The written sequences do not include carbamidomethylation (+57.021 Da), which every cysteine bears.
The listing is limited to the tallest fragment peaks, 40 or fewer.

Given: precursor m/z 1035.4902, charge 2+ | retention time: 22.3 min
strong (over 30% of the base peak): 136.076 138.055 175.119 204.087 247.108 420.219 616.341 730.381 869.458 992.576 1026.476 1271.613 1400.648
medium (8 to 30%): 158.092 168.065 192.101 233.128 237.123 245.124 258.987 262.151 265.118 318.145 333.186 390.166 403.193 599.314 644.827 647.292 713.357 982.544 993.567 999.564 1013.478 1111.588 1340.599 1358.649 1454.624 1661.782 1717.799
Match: YTAGPYECEIRNPVSASR
Confidence in the match: confident
Calculated monoisotopic mass: 2068.9636 Da
Explained intensity: 73%
Backbone bonds with an ion: 9 of 17
Order not fixed by the main ion series: Y1-T2, A3-E7, C8-E9, I10-R11, P13-V14
Peak identities:
ion	m/z
Imm-Y	136.076
y1-NH3+	158.092
y1+	175.119
a2+	237.123
y2-NH3+	245.124
b2-H2O+	247.108
y2+	262.151
b2+	265.118
b3-H2O+	318.145
y3+	333.186
internal-PYE	390.166
y4-NH3+	403.193
y4+	420.219
y6-NH3+	599.314
y6+	616.341
y11++	644.827
y7-NH3+	713.357
y7+	730.381
y8-NH3+	869.458
y9-NH3+	982.544
y9+	999.564
parent-H2O++	1026.476
y10-NH3+	1111.588
y11-NH3+	1271.613
b11+	1340.599
y12-NH3+	1400.648
b12+	1454.624
y15-NH3+	1717.799

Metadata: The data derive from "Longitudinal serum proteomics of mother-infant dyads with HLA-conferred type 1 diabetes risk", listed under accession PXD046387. Species sampled: Homo sapiens. Proteins were subjected to digestion with trypsin. The measurements used Q Exactive HF as the mass spectrometer and HCD for fragmentation.